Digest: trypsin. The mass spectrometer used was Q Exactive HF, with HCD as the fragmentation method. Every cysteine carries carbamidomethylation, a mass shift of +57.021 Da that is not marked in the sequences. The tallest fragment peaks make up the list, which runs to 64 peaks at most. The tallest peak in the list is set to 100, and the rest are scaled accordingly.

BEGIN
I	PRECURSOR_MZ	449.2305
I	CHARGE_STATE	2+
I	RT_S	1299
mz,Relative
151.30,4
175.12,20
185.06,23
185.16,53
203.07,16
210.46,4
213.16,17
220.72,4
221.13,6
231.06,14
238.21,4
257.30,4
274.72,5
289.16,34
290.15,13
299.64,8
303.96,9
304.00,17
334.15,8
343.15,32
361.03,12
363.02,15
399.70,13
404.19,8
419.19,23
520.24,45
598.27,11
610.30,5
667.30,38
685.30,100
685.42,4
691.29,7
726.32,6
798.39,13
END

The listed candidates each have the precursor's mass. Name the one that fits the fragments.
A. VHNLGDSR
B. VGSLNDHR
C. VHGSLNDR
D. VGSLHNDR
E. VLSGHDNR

Answer E: VLSGHDNR. Counting the matched b and y ions gives 3 for A, 3 for B, 5 for C, 5 for D and 10 for E.

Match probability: 99%
Peak assignments: y1 = 175.12, a2 = 185.16, b2 = 213.16, y2 = 289.16, y5^2 = 299.64, y6-18^2 = 334.15, y6^2 = 343.15, y7^2 = 399.70, y3 = 404.19, y5 = 598.27, y6 = 685.30, y7 = 798.39